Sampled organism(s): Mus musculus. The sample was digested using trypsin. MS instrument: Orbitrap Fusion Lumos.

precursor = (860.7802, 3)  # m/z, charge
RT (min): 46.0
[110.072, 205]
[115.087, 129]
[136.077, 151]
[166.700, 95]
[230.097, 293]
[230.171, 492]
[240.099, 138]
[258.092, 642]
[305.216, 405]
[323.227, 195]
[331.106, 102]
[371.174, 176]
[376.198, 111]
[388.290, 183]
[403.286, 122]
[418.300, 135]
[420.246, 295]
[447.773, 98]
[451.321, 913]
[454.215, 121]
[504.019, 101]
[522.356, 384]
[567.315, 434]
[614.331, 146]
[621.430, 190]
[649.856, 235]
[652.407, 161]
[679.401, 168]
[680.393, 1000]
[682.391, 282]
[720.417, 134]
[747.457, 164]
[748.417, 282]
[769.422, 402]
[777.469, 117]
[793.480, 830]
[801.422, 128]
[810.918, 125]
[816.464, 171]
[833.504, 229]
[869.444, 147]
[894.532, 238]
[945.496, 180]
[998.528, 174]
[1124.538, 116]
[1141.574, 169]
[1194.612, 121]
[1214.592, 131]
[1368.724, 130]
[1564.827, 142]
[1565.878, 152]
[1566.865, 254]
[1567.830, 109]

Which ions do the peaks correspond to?
230.097  PC(cam)-CO internal
258.092  PC(cam) internal
305.216  tag ion
371.174  PC(cam)I internal
420.246  b1
451.321  y1
522.356  y2
567.315  b2
652.407  a3
680.393  b3
682.391  y3
769.422  y4
793.480  b4
894.532  b5
998.528  y6
1141.574  b7
1194.612  b8-H2O

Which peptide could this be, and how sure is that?
(tmtpro)-DFLLTC(cam)SAPC(cam)ITQSC(cam)AK(tmtpro) (almost certain)

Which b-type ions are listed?
b1, b2, b3, b4, b5 and b7.

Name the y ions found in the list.
y1, y2, y3, y4 and y6.